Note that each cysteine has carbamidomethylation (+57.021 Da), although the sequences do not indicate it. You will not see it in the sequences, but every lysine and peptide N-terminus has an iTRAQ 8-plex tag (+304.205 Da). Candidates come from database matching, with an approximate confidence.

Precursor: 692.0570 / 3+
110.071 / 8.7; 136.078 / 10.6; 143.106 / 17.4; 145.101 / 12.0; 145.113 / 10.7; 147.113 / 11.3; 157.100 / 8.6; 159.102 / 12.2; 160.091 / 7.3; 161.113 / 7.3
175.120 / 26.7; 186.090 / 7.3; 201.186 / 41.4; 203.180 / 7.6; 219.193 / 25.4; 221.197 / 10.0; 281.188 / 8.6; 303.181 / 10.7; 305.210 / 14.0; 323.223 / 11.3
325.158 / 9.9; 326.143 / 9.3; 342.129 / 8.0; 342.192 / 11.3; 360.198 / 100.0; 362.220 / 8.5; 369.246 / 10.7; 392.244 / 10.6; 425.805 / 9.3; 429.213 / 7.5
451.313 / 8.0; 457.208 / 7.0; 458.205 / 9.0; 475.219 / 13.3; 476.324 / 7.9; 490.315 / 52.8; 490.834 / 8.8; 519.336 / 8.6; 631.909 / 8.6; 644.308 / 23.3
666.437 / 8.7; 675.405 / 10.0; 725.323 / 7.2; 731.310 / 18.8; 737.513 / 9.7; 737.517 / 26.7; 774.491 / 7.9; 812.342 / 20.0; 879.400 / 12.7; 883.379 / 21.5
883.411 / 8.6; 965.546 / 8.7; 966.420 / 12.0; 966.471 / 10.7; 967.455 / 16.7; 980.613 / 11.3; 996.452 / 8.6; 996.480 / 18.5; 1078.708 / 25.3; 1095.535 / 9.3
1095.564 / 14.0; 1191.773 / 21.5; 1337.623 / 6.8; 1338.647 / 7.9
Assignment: KLEVIASYSN[+0.9840]GQR
Confidence in the match: 0.99
Formula: C77[13C]14H152N24[15N]2O28
Calculated monoisotopic mass: 2073.1680 Da
Explained intensity: 43%
Cleavages seen: 11 of 12
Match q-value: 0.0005
Residues whose order the peaks leave open: Y8-S9
Peaks accounted for:
imm. Y	136.08
y1	175.12
y2	303.18
intact tag	305.21
y3	360.20
b2²⁺	425.81
y4-NH3	458.21
y4	475.22
b3²⁺	490.32
b6²⁺	631.91
b7-H2O²⁺	666.44
y6	725.32
b1	737.51
y7	812.34
y8	883.38
y9	996.48
b4	1078.71
y10	1095.54
b5	1191.77

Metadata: The sample derives from Arachis hypogaea. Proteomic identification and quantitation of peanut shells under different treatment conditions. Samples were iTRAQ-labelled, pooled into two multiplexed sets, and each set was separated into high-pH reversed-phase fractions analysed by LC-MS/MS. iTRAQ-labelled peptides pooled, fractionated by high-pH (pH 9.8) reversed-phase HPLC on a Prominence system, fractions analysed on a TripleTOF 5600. Sample conditions: run type: fraction series; material: shell; extract: high-pH reversed-phase peptide fraction; itraq channels: mixed treatment conditions. Peptides were generated by digestion with trypsin. The experiment used TripleTOF 5600 as its mass spectrometer.